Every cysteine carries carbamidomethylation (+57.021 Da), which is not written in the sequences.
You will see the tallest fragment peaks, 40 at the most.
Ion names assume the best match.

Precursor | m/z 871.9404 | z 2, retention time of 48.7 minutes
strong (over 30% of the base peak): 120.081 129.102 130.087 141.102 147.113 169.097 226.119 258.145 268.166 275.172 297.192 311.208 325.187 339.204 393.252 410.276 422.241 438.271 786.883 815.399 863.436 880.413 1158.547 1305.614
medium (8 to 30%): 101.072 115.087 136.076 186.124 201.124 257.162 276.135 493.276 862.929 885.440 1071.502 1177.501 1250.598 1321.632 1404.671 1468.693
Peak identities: [(101.07, "imm. Q"), (120.08, "imm. F"), (129.10, "y1-H2O"), (130.09, "y1-NH3"), (141.10, "internal PA-CO"), (147.11, "y1"), (169.10, "internal PA"), (226.12, "internal GPA"), (257.16, "y2-H2O"), (258.15, "y2-NH3"), (268.17, "b3"), (275.17, "y2"), (276.14, "internal FQ"), (311.21, "a4"), (325.19, "internal GPAV"), (339.20, "b4"), (410.28, "a5"), (422.24, "y3"), (438.27, "b5"), (493.28, "y4"), (786.88, "y14++"), (815.40, "y15++"), (862.93, "precursor-H2O++"), (863.44, "precursor-NH3++"), (885.44, "y7"), (1071.50, "y9"), (1158.55, "y10"), (1250.60, "b12"), (1305.61, "y11"), (1321.63, "b13"), (1404.67, "y12"), (1468.69, "b14")]
Match: LGPAVFSADIQEAFQK + a sodium ion in place of a proton (+21.982 Da) (site open) - 0.90
Measured neutral mass: 1741.866 Da

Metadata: The sample was sourced from Salmo salar. Conditions of this sample: material: blood serum. Peptides were produced with trypsin as the protease. MS instrument: Q Exactive | fragmentation: HCD.